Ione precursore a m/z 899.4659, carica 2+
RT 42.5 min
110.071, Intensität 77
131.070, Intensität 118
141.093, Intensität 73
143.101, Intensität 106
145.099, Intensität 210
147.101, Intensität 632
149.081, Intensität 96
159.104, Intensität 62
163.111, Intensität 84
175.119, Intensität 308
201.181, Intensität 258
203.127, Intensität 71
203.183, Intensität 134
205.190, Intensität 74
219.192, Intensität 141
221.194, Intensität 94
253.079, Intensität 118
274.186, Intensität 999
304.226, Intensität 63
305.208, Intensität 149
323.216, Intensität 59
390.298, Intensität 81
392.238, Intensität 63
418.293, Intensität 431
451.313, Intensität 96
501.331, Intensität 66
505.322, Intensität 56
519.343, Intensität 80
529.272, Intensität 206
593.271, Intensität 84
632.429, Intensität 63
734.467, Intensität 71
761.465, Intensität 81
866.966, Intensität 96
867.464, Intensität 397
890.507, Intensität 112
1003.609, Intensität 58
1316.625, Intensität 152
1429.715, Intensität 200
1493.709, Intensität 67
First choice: (itraq8)-LTLEEISDM(ox)GDVR, probability 99%
Chemical formula: C68[13C]7H128N19[15N]O28S; Monoisotopic mass: 1796.9133 Da; Bonds covered: 9 of 12; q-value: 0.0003; Protein match: Calcium uniporter protein (C7M84_018834, A0A423SGC1); Location: 92-104; Precursor neutral mass: 1796.917 Da; Order not shown by the fragments: S7-D8, M9-D11
What each peak is: 175.12 y1; 274.19 y2; 593.27 y5; 418.29 b1; 519.34 b2; 632.43 b3; 761.47 b4; 890.51 b5; 1003.61 b6; 529.27 y5-CH4SO; 1316.63 y12-CH4SO; 501.33 b2-H2O; 390.30 a1; 867.46 prec-CH4SO++

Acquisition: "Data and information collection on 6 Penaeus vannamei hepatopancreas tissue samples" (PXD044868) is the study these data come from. Taxon: Penaeus vannamei. The sample: material: hepatopancreas; treatment: white spot syndrome virus infection; time: 12 h post infection. Digestion: trypsin. Which instrument? Q Exactive HF.